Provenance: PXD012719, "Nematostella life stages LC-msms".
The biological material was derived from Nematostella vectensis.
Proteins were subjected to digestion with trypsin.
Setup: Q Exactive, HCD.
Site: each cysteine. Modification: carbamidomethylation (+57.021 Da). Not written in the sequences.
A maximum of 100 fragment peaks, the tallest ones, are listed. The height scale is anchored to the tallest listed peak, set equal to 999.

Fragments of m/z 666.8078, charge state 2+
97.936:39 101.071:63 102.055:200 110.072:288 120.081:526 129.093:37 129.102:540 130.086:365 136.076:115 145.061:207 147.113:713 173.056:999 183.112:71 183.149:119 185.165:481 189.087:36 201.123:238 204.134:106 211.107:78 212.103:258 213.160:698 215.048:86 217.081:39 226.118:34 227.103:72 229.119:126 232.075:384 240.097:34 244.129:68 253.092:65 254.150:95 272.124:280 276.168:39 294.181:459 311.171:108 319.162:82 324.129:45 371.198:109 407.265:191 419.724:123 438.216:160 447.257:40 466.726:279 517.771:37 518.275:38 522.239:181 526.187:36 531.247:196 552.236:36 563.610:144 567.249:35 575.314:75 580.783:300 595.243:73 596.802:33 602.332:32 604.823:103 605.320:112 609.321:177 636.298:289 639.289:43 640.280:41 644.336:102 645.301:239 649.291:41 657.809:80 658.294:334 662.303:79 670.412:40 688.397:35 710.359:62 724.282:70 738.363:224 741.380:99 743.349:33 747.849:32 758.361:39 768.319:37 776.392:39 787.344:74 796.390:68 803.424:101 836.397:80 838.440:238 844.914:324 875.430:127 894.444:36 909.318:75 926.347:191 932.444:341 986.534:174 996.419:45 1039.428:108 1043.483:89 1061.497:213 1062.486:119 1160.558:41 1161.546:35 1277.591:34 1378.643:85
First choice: (+43.01)-EVEGHESDLFK
Confidence in the match: probable
Modifications: carbamylation on the N-terminus
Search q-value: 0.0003
Peak annotations: 147.11 y1 | 294.18 y2 | 407.27 y3 | 609.32 y5 | 738.36 y6 | 875.43 y7 | 438.22 y7++ | 932.44 y8 | 466.73 y8++ | 1061.50 y9 | 531.25 y9++ | 1160.56 y10 | 580.78 y10++ | 173.06 b1 | 272.12 b2 | 595.24 b5 | 724.28 b6 | 926.35 b8 | 1039.43 b9 | 129.10 y1-H2O | 130.09 y1-NH3 | 276.17 y2-H2O | 1043.48 y9-H2O | 522.24 y9-H2O++ | 145.06 a1 | 244.13 a2 | 567.25 a5 | 658.29 parent-NH3++ | 189.09 int. ES-CO | 201.12 int. VE-CO | 211.11 int. VE-H2O | 217.08 int. ES | 229.12 int. VE | 324.13 int. EGH | 102.06 imm E | 110.07 imm H | 120.08 imm F